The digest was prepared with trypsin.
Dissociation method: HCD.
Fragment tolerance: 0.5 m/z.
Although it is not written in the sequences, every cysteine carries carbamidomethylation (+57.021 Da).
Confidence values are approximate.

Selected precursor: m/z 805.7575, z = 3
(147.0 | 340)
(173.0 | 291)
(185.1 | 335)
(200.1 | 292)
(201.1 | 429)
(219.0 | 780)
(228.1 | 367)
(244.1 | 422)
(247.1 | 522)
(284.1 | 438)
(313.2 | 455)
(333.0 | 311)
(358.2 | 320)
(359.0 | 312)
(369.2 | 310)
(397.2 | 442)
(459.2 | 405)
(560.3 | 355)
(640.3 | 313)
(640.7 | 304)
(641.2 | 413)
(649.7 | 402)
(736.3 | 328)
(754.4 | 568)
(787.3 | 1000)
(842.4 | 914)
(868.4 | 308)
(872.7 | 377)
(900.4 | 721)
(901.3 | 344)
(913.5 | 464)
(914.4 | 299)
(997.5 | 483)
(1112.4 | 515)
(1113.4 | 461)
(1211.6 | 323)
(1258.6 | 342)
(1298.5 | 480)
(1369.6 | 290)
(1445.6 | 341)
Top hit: VFTTQELVQAFTHAPAVLEADK
Assignment confidence: 0.90
Modified residues: none | Molecular formula: C110H171N27O34 | Explained intensity: 40% | Bond coverage: 7 of 21 | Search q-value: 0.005 | Order taken from the database: V1-F2, T3-Q9, F11-H13, P15-E19, A20-D21
Explained peaks: y1+ 147.0 | y3+ 333.0 | y8+ 842.4 | y9+ 913.5 | y12+ 1298.5 | y12++ 649.7 | y13+ 1369.6 | b2+ 247.1 | b14++ 787.3 | b8-H2O+ 900.4 | a2+ 219.0 | b8-H2O+ iso1 901.3 | y9+ iso1 914.4